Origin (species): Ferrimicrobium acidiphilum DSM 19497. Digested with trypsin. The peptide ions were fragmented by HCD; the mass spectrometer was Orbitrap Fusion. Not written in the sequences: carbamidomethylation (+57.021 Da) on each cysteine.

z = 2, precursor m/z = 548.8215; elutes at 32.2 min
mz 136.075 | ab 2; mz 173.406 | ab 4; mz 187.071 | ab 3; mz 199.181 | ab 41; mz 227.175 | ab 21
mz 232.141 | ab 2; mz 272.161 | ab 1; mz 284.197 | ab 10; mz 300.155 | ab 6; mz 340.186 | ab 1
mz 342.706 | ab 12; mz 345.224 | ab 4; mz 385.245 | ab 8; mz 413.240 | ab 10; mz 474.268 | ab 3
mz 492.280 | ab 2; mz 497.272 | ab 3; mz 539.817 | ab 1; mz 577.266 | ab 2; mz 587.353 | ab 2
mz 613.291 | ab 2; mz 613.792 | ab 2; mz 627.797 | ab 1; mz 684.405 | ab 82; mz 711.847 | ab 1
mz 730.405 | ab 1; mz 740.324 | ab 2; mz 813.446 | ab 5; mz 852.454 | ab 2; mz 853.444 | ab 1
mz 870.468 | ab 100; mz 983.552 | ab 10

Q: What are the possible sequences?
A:
  LLGEPLEIGR, probability 0.99

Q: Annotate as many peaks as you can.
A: [(232.141, "y2"), (345.224, "y3"), (474.268, "y4"), (587.353, "y5"), (684.405, "y6"), (342.706, "y6 2+"), (813.446, "y7"), (870.468, "y8"), (983.552, "y9"), (492.280, "y9 2+"), (227.175, "b2"), (284.197, "b3"), (413.240, "b4"), (852.454, "y8-H2O"), (853.444, "y8-NH3"), (199.181, "a2"), (385.245, "a4"), (539.817, "parent-H2O 2+"), (187.071, "internal GE"), (300.155, "internal LGE"), (340.186, "internal EPL")]

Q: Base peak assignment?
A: For m/z 870.468, the assignment is y8: the last 8 residues (GEPLEIGR), charge 1+.

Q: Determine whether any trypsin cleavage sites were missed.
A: Zero.

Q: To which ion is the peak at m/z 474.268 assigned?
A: The identity of the m/z 474.268 peak is y4: the last 4 residues (EIGR), charge 1+.

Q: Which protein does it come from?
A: Homoserine dehydrogenase (hom, A0A0D8FWB7), residues 29 to 38.